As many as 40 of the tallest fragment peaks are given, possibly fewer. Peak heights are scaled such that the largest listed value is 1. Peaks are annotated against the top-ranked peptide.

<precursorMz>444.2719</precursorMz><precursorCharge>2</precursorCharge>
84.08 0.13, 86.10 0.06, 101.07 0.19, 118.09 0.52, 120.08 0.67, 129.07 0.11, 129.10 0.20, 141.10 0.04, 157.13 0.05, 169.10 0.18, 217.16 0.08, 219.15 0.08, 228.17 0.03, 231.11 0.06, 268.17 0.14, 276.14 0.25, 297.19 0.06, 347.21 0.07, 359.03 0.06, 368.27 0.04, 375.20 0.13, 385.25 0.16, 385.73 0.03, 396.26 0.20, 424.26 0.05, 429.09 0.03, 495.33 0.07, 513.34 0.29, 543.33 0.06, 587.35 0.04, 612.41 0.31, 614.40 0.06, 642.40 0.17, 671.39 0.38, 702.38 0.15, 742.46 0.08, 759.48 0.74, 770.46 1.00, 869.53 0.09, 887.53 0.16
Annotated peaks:
118.09,y1 +V
217.16,y2 +V
385.25,y4 +PA
513.34,y5 +K
612.41,y6 +V
759.48,y7 +F
129.07,b2 +GA
276.14,b3 +F
375.20,b4 +V
671.39,b7 +KPA
770.46,b8 +V
385.73,b8^2
101.07,a2
347.21,a4
742.46,a8
887.53,precursor
141.10,int PA-CO
169.10,int PA
228.17,int VK
268.17,int PAV
297.19,int KPA
396.26,int VKPA
120.08,Imm-F
Suggested sequence: GAFVKPAVV
Probability correct: 99%
Formula: C43H70N10O10
Mass error: +1.8 ppm
Bond coverage: 6 of 8
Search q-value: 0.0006
Protein's organism: Homo sapiens

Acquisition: Derived from Homo sapiens. Recorded for this sample: run type: fraction series; strain: SK-N-MC expressing HLA-A*02:01; material: cells; health: Ewing sarcoma; treatment: untreated; extract: HLA class I peptides (bb7.2 immunoprecipitation); fraction: 7. Undigested sample; no protease applied. These spectra were measured on Orbitrap Fusion.